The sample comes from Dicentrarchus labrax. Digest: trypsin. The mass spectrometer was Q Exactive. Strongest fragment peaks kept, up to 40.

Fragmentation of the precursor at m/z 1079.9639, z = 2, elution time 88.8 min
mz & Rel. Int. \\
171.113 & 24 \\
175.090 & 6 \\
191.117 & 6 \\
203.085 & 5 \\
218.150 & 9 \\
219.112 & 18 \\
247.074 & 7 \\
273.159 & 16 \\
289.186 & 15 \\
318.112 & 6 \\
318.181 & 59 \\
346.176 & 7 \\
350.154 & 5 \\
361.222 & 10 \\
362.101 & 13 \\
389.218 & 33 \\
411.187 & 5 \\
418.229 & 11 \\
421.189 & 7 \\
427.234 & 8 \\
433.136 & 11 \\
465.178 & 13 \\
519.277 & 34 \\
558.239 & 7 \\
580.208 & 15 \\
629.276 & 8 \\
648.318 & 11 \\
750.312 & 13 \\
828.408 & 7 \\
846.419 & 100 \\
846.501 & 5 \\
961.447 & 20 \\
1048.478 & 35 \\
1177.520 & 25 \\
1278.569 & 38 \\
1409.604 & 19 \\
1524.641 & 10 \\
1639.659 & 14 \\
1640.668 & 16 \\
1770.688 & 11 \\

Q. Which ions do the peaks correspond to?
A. 218.150 y2 | 289.186 y3 | 418.229 y4 | 519.277 y5 | 648.318 y6 | 846.419 y8 | 961.447 y9 | 1048.478 y10 | 1177.520 y11 | 1278.569 y12 | 1409.604 y13 | 1524.641 y14 | 1639.659 y15 | 1770.688 y16 | 171.113 b2 | 318.181 b3 | 389.218 b4 | 750.312 b7 | 828.408 y8-H2O | 361.222 a4 | 175.090 internal-AM-CO | 191.117 internal-FA-CO | 203.085 internal-AM | 219.112 internal-FA | 247.074 internal-MD | 318.112 internal-AMD | 350.154 internal-FAM | 362.101 internal-MDD | 433.136 internal-AMDD | 465.178 internal-FAMD | 558.239 internal-PTETE | 629.276 internal-PTETEA | 1640.668 y15 13C

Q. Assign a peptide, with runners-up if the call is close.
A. AVFAMDDMTESDPTETEAAK, probability 99%